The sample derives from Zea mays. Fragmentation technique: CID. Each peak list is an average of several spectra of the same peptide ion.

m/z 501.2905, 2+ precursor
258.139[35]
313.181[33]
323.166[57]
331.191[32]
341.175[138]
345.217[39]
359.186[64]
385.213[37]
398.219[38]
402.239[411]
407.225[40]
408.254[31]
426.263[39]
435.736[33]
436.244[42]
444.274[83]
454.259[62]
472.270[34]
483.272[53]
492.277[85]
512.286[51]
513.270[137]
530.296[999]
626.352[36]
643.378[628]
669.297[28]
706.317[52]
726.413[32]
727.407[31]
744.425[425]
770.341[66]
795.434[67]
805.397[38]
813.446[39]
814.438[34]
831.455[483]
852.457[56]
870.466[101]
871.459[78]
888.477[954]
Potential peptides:
- LGSTIQGGLR | 99%
Modified residues: none; Molecular formula: C42H76N14O14; Theoretical neutral mass: 1000.5665 Da; Intensity explained: 88%; Bonds covered: 7 of 9; Residues the ladder does not order: G8-R10
Peak labels:
530.296  y5
888.477  y9
643.378  y6
831.455  y8
744.425  y7
402.239  y4
341.175  b4-H2O
513.270  y5-NH3
870.466  y9-H2O
492.277  prec-H2O(2+)
444.274  a5
871.459  y9-NH3
359.186  b4
454.259  b5-H2O
407.225  y8-H2O(2+)
813.446  y8-H2O
345.217  y3
385.213  y4-NH3
626.352  y6-NH3
258.139  b3
814.438  y8-NH3
472.270  b5
435.736  y9-H2O(2+)
331.191  a4
726.413  y7-H2O